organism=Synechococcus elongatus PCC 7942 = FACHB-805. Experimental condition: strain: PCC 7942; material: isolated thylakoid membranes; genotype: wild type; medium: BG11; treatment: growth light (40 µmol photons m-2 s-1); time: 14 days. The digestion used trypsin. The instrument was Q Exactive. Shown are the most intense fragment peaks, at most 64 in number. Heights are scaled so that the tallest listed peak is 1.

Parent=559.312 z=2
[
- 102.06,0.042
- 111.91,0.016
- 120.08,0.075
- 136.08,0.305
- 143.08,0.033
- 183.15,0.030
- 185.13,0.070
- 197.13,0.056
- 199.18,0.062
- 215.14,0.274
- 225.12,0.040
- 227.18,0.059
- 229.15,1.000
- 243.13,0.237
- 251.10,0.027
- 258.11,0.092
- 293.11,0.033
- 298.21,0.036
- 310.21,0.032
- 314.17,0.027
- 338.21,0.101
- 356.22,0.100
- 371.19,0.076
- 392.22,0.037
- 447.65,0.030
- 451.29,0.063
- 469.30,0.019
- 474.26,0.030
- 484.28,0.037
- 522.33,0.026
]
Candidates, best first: {"ELLLAADYPL": "confident, 99%"}
Modified residues: none | Elemental formula: C53H84N10O16 | Calculated mass: 1116.6067 Da | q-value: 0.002 | From protein: Nucleoside triphosphate pyrophosphatase (Synpcc7942_0209, Q31RS8) | Observed mass: 1116.609 Da | Order taken from the database: E1-L2, A5-D7, P9-L10
Fragment assignments: 229.15 y2, 392.22 y3, 243.13 b2, 356.22 b3, 469.30 b4, 225.12 b2-H2O, 338.21 b3-H2O, 451.29 b4-H2O, 522.33 b5-H2O, 102.06 a1, 215.14 a2, 143.08 internal AA, 185.13 internal LA, 199.18 internal LL-CO, 227.18 internal LL, 258.11 internal AAD, 298.21 internal LLA, 371.19 internal LAAD, 136.08 imm(Y)